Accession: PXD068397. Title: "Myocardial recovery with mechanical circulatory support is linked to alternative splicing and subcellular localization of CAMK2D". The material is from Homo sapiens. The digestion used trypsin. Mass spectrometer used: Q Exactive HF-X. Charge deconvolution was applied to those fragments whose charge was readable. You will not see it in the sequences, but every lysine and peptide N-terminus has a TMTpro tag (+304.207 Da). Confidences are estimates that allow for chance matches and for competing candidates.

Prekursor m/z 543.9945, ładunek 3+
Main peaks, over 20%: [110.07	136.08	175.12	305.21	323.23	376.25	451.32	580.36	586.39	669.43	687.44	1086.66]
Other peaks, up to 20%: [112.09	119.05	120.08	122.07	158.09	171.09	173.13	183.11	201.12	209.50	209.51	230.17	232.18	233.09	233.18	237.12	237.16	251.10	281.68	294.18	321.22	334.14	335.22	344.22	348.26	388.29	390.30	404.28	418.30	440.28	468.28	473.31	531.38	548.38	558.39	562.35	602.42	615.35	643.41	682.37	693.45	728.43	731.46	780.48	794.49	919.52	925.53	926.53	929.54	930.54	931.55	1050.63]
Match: APLTYSLEK (99%)
Modifications: only the fixed ones; Formula: C63[13C]14H126N12[15N]4O21; Backbone bonds with an ion: 8 of 8; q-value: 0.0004; Protein's organism: Homo sapiens; Precursor neutral mass: 1628.962 Da; Order not shown by the fragments: none
Peaks accounted for: {"immonium Y": 136.08, "internal SL-CO": 173.13, "internal SL-H2O": 183.11, "internal SL": 201.12, "internal YS-H2O": 233.09, "internal YS": 251.10, "y2-H2O(2+)": 281.68, "tag ion": 305.21, "a1": 348.26, "b1": 376.25, "y1": 451.32, "b2": 473.31, "a3": 558.39, "y2-H2O": 562.35, "y2": 580.36, "b3": 586.39, "b4-H2O": 669.43, "b4": 687.44, "y3": 693.45, "y4": 780.48, "b6-H2O": 919.52, "y5-H2O": 925.53, "b7": 1050.63}